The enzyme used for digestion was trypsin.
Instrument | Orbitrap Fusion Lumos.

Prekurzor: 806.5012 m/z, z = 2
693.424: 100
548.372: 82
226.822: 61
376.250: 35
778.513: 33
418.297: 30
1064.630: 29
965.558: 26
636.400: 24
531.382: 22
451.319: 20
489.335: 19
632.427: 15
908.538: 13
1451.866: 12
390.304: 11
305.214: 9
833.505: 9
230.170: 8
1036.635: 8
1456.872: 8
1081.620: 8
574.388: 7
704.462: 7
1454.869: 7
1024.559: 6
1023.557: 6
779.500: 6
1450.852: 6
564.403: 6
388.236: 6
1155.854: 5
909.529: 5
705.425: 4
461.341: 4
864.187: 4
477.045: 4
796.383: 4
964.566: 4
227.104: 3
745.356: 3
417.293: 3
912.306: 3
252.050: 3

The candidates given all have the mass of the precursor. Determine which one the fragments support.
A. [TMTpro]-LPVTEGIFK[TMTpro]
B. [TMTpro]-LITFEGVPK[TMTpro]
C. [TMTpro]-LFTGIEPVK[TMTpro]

[TMTpro]-LITFEGVPK[TMTpro] (B).

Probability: 99%
Interpreted peaks: y2 548.372, b1 418.297, b7 1064.630, b6 965.558, b2 531.382, y1 451.319, b3 632.427, b5 908.538, a1 390.304, intact tag 305.214, y5 833.505, a7 1036.635, y7 1081.620, y4 704.462, b4 779.500